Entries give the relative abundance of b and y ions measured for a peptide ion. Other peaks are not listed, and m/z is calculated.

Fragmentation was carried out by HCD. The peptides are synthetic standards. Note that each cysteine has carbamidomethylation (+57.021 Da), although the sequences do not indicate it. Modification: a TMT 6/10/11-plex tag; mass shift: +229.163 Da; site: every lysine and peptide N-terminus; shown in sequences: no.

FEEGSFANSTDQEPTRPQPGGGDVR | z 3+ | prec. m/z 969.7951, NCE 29
#1 mass=274.187, height=1.00 y2
#2 mass=1317.599, height=0.52 b23++
#3 mass=747.376, height=0.26 y14++
#4 mass=1414.632, height=0.17 b11
#5 mass=175.119, height=0.11 y1
#6 mass=882.443, height=0.11 y9
#7 mass=377.239, height=0.07 b1
#8 mass=506.281, height=0.07 b2
#9 mass=618.826, height=0.07 y12++
#10 mass=635.324, height=0.07 b3
#11 mass=657.331, height=0.07 y7
#12 mass=779.377, height=0.07 b5
#13 mass=926.446, height=0.07 b6
#14 mass=997.483, height=0.07 b7
#15 mass=1013.471, height=0.04 b16++
#16 mass=1111.526, height=0.04 b8
#17 mass=1126.027, height=0.04 b18++
#18 mass=1137.031, height=0.04 y22++
#19 mass=1201.552, height=0.04 y23++
#20 mass=1367.133, height=0.04 b24++
#21 mass=1671.734, height=0.04 b13
#22 mass=692.345, height=0.02 b4
#23 mass=1266.073, height=0.02 y24++

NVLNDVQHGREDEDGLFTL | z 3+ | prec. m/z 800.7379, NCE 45
#1 mass=785.435, height=1.00 b5
#2 mass=344.213, height=0.91 b1
#3 mass=443.282, height=0.80 b2
#4 mass=556.366, height=0.39 b3
#5 mass=233.150, height=0.37 y2
#6 mass=925.945, height=0.25 b14++
#7 mass=132.102, height=0.20 y1
#8 mass=670.409, height=0.20 b4
#9 mass=884.504, height=0.20 b6
#10 mass=803.910, height=0.19 b12++
#11 mass=1012.562, height=0.18 b7
#12 mass=954.456, height=0.13 b15++
#13 mass=868.432, height=0.06 b13++
#14 mass=681.876, height=0.04 b10++
#15 mass=603.825, height=0.03 b9++
#16 mass=746.397, height=0.03 b11++
#17 mass=575.314, height=0.02 b8++
#18 mass=1149.621, height=0.02 b8
#19 mass=665.350, height=0.01 y6

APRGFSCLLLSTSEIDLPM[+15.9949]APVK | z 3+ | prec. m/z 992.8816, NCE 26
#1 mass=1045.561, height=1.00 b17++
#2 mass=989.019, height=0.89 b16++
#3 mass=887.522, height=0.60 y6
#4 mass=444.265, height=0.32 y6++
#5 mass=931.506, height=0.27 b15++
#6 mass=874.964, height=0.24 b14++
#7 mass=572.397, height=0.20 y3
#8 mass=1203.124, height=0.14 b20++
#9 mass=1115.633, height=0.13 y8
#10 mass=1000.606, height=0.12 y7
#11 mass=672.887, height=0.08 b10++
#12 mass=643.434, height=0.07 y4
#13 mass=716.403, height=0.05 b11++
#14 mass=1167.605, height=0.05 b19++
#15 mass=500.807, height=0.04 y7++
#16 mass=766.926, height=0.04 b12++
#17 mass=810.443, height=0.04 b13++
#18 mass=376.276, height=0.03 y1
#19 mass=616.345, height=0.03 b9++
#20 mass=790.469, height=0.03 y5
#21 mass=986.566, height=0.03 y16++
#22 mass=1094.088, height=0.03 b18++
#23 mass=1228.717, height=0.03 y9
#24 mass=1231.682, height=0.02 b9
#25 mass=1301.185, height=0.02 b22++
#26 mass=1344.766, height=0.02 b10
#27 mass=1357.760, height=0.02 y10
#28 mass=1444.792, height=0.02 y11
#29 mass=1632.872, height=0.02 y13
#30 mass=1977.031, height=0.02 b16
#31 mass=614.862, height=0.01 y9++
#32 mass=1748.920, height=0.01 b14

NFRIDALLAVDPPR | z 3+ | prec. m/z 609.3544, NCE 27
#1 mass=729.419, height=1.00 b11++
#2 mass=369.224, height=0.61 y3
#3 mass=438.250, height=0.06 b5++
#4 mass=175.119, height=0.03 y1
#5 mass=622.372, height=0.03 b9++
#6 mass=586.853, height=0.02 b8++
#7 mass=671.906, height=0.02 b10++
#8 mass=530.311, height=0.01 b7++

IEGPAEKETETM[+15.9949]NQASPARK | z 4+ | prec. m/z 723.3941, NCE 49
#1 mass=376.276, height=1.00 y1
#2 mass=472.297, height=0.83 b2
#3 mass=343.254, height=0.74 b1
#4 mass=529.318, height=0.73 b3
#5 mass=826.451, height=0.50 b6
#6 mass=697.408, height=0.35 b5
#7 mass=350.737, height=0.24 y4++
#8 mass=656.879, height=0.19 b8++
#9 mass=700.467, height=0.18 y4
#10 mass=858.536, height=0.17 y6
#11 mass=592.358, height=0.16 b7++
#12 mass=787.499, height=0.15 y5
#13 mass=626.371, height=0.12 b4
#14 mass=707.403, height=0.12 b9++
#15 mass=1183.709, height=0.12 b7
#16 mass=822.448, height=0.11 b11++
#17 mass=1100.637, height=0.10 y8
#18 mass=771.924, height=0.09 b10++
#19 mass=986.594, height=0.09 y7
#20 mass=550.822, height=0.08 y8++

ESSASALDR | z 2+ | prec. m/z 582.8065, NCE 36
#1 mass=175.119, height=1.00 y1
#2 mass=990.494, height=0.55 b8
#3 mass=762.383, height=0.49 b6
#4 mass=691.346, height=0.35 b5
#5 mass=806.400, height=0.31 y8
#6 mass=359.213, height=0.19 b1
#7 mass=604.314, height=0.18 b4
#8 mass=875.467, height=0.14 b7
#9 mass=533.277, height=0.12 b3
#10 mass=446.245, height=0.08 b2
#11 mass=719.368, height=0.07 y7
#12 mass=290.146, height=0.05 y2
#13 mass=561.299, height=0.05 y5
#14 mass=403.230, height=0.04 y3
#15 mass=474.267, height=0.03 y4
#16 mass=632.336, height=0.03 y6

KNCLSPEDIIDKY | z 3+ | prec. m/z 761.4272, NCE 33
#1 mass=701.874, height=1.00 b8++
#2 mass=531.312, height=0.86 b5++
#3 mass=539.339, height=0.51 y2
#4 mass=487.797, height=0.39 b4++
#5 mass=654.366, height=0.32 y3
#6 mass=767.450, height=0.31 y4
#7 mass=758.416, height=0.29 b9++
#8 mass=431.254, height=0.23 b3++
#9 mass=872.471, height=0.21 b11++
#10 mass=644.360, height=0.19 b7++
#11 mass=1221.656, height=0.19 y8
#12 mass=880.534, height=0.18 y5
#13 mass=1061.618, height=0.13 b5
#14 mass=611.332, height=0.10 y8++
#15 mass=995.561, height=0.10 y6
#16 mass=814.958, height=0.08 b10++
#17 mass=1308.688, height=0.07 y9
#18 mass=974.586, height=0.06 b4
#19 mass=351.239, height=0.04 b2++
#20 mass=587.428, height=0.04 b1
#21 mass=1124.604, height=0.04 y7
#22 mass=182.081, height=0.03 y1
#23 mass=294.218, height=0.03 b1++
#24 mass=654.848, height=0.02 y9++
#25 mass=861.502, height=0.02 b3
#26 mass=1402.740, height=0.02 b8
#27 mass=579.839, height=0.01 b6++

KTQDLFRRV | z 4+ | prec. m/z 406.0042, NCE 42
#1 mass=466.284, height=1.00 b4++
#2 mass=345.724, height=0.65 y5++
#3 mass=430.288, height=0.46 y3
#4 mass=344.742, height=0.38 b2++
#5 mass=408.771, height=0.29 b3++
#6 mass=294.218, height=0.22 b1++
#7 mass=274.187, height=0.21 y2
#8 mass=449.943, height=0.06 b7+++
#9 mass=674.411, height=0.06 b7++
#10 mass=517.791, height=0.05 y8++
#11 mass=289.182, height=0.04 y4++
#12 mass=215.648, height=0.02 y3++
#13 mass=403.238, height=0.02 y6++
#14 mass=522.826, height=0.02 b5++
#15 mass=690.441, height=0.02 y5
#16 mass=118.086, height=0.01 y1
#17 mass=577.357, height=0.01 y4
#18 mass=805.468, height=0.01 y6